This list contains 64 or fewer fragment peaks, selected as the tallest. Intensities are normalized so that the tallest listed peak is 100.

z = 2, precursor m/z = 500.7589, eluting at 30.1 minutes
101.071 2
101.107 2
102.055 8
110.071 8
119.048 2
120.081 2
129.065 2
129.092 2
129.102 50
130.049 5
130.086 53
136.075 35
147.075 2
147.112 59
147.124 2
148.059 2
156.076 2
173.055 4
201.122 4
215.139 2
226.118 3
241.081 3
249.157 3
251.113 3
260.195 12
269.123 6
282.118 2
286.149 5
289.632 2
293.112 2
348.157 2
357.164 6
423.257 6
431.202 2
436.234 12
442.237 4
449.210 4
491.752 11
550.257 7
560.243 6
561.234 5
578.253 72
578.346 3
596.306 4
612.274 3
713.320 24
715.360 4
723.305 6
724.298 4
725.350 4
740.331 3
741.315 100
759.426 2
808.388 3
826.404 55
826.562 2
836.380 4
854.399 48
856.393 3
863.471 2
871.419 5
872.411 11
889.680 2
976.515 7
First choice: ERYEYLK (very high, 99%)
Modified residues: none; Elemental formula: C46H69N11O14; Theoretical neutral mass: 999.5025 Da; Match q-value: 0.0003; Residues whose order the peaks leave open: none
Peak annotations: 101.107 imm. K, 102.055 a1, 129.102 y1-H2O, 130.086 y1-NH3, 136.075 imm. Y, 147.112 y1, 260.195 y2, 269.123 b2-NH3, 286.149 b2, 289.632 b4 2+, 293.112 internal-YE, 423.257 y3, 431.202 b3-H2O, 436.234 y6 2+, 449.210 b3, 491.752 p-H2O 2+, 550.257 a4, 560.243 b4-H2O, 578.253 b4, 612.274 internal-RYEY, 713.320 a5, 715.360 y5, 723.305 b5-H2O, 741.315 b5, 826.404 a6, 836.380 b6-H2O, 854.399 b6

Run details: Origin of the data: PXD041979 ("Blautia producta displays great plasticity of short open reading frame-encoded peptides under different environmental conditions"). Source species: Blautia producta ATCC 27340 = DSM 2950. These conditions combined YCFA or BHI medium, different pH values and supplements (yeast extract, short-chain fatty acids or LPS). Full proteomes and low-molecular-weight fractions (after acidic or basic depletion of large proteins) were analysed by bottom-up proteomics, and two conditions were also analysed by top-down proteomics. Experimental condition: strain: DSM 2950; genome: CP039126; material: cells; time: exponential phase; medium: YCFA; extract: low-molecular-weight fraction, basic depletion (ACN/TEAB). The digest was prepared with trypsin. Which fragmentation method? HCD.